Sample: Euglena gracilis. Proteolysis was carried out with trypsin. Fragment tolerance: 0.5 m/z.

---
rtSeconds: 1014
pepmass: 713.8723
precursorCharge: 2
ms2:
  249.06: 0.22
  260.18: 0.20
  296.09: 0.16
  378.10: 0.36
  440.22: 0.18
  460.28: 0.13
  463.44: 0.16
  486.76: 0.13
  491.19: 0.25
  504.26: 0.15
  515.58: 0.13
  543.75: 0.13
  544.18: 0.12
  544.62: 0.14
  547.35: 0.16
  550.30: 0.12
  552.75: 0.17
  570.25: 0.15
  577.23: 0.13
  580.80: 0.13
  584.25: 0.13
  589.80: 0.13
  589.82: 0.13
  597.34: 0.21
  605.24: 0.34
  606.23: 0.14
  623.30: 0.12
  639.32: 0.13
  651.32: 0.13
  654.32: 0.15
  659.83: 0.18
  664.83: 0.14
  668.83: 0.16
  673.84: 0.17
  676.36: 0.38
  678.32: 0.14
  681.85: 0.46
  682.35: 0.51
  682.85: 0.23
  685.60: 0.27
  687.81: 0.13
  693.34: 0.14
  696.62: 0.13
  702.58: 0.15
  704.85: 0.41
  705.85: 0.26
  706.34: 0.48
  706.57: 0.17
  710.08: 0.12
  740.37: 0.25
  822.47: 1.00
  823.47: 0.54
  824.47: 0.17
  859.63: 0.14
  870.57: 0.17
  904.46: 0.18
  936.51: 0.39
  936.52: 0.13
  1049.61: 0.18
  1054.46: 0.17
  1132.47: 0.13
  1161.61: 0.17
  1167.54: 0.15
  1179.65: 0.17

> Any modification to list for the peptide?
Yes. Mods: oxidation on M2.

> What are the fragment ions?
249.06 b2
260.18 y2
378.10 b3
460.28 y4
491.19 b4
577.23 a5
589.80 y10²⁺
597.34 y5
605.24 b5
606.23 b5 M+1
704.85 precursor-H2O²⁺
822.47 y7
823.47 y7 M+1
936.51 y8
1049.61 y9
1054.46 b9
1161.61 y10-NH3
1167.54 b10

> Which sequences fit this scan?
{"TM[Oxidation]ELNPQHSIIK": "99%"}

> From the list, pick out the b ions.
b2, b3, b4, b5, b9 and b10.